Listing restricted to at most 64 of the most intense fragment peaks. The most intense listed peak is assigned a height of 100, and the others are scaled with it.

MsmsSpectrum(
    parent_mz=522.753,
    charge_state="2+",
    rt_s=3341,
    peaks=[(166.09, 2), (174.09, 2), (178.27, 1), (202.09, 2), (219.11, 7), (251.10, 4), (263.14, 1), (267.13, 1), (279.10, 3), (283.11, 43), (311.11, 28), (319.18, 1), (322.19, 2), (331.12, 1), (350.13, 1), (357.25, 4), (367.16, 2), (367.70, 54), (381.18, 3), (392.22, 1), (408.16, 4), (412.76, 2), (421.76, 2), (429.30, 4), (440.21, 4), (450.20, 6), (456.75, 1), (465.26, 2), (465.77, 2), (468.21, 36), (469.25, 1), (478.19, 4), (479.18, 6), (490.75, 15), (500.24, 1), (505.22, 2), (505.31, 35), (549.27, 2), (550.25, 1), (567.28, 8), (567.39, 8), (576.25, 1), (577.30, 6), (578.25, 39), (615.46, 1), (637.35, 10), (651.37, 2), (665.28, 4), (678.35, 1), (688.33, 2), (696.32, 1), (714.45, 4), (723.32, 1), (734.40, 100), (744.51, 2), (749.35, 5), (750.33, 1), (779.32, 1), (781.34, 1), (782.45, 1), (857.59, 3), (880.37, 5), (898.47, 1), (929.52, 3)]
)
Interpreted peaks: 166.09 = y1 | 322.19 = y2 | 469.25 = y3 | 637.35 = y5 | 319.18 = y5(2+) | 734.40 = y6 | 367.70 = y6(2+) | 311.11 = b2 | 408.16 = b3 | 576.25 = b5 | 723.32 = b6 | 440.21 = b7(2+) | 283.11 = a2 | 490.75 = precursor-CH4SO(2+) | 219.11 = int(AF)
Likeliest peptide: M(ox)YPPAFRF
P(correct): 99%
Modifications: oxidation on M1 | Monoisotopic mass: 1043.4899 Da | Share of listed intensity explained: 54% | Bond coverage: 5 of 7 | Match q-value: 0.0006 | Organism: Homo sapiens | Residues the ladder does not order: M1-Y2, P4-A5
Apparently also in the isolation window: SDQFPLPLK, 2+, precursor 522.79. Ions: 331.12 = b3 | 357.25 = y3 | 478.19 = b4 | 567.39 = y5 | 688.33 = b6 | 714.45 = y6 | 898.47 = b8

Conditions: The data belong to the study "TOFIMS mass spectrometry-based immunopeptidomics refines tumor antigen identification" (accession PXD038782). Derived from Homo sapiens. There was no protease digestion in this experiment. Fragmentation method: CID.